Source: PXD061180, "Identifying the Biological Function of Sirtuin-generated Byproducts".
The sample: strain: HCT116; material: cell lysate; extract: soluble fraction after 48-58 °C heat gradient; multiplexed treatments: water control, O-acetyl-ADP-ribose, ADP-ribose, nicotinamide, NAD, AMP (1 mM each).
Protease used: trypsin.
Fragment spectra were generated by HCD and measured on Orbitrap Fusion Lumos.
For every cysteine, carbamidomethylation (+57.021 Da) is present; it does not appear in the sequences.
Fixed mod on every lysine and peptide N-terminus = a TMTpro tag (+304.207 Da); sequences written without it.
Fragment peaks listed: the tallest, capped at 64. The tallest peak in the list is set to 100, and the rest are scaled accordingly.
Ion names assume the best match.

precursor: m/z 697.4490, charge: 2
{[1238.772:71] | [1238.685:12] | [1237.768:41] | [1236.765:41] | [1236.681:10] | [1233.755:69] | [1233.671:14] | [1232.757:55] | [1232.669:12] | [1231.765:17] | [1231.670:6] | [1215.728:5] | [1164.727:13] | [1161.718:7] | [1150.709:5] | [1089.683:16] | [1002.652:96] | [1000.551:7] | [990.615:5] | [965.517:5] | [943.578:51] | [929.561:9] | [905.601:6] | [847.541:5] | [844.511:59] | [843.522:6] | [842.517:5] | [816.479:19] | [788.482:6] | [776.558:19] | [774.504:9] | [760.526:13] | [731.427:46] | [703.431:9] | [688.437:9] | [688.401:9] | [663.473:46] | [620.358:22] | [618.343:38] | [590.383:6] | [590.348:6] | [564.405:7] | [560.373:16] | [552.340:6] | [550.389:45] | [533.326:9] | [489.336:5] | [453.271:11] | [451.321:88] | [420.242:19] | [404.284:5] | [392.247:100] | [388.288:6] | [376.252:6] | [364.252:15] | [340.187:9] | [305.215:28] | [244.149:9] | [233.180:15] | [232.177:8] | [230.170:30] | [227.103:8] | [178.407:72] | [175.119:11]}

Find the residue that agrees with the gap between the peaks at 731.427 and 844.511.
A gap of 113.084 fits leucine or isoleucine (L/I), residue mass 113.084.

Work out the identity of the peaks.
- PE internal, 227.10
- tag ion, 305.22
- PEI internal, 340.19
- a1, 364.25
- b1, 392.25
- y1, 451.32
- PEIL internal, 453.27
- y2, 550.39
- PEILV internal, 552.34
- a3, 590.35
- b3, 618.34
- y3, 663.47
- a4, 703.43
- b4, 731.43
- y4, 776.56
- b5, 844.51
- y5, 905.60
- b6, 943.58
- y6, 1002.65

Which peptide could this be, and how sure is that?
SPEILVK
Conf.: confident, 99%

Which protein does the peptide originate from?
Serine/threonine-protein phosphatase 1 regulatory subunit 10 (PPP1R10, Q96QC0), residues 59 to 65.

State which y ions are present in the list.
y1, y2, y3, y4, y5 and y6.

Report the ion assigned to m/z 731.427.
At m/z 731.427 the ion is b4, which denotes the first 4 residues (SPEI), charge 1+.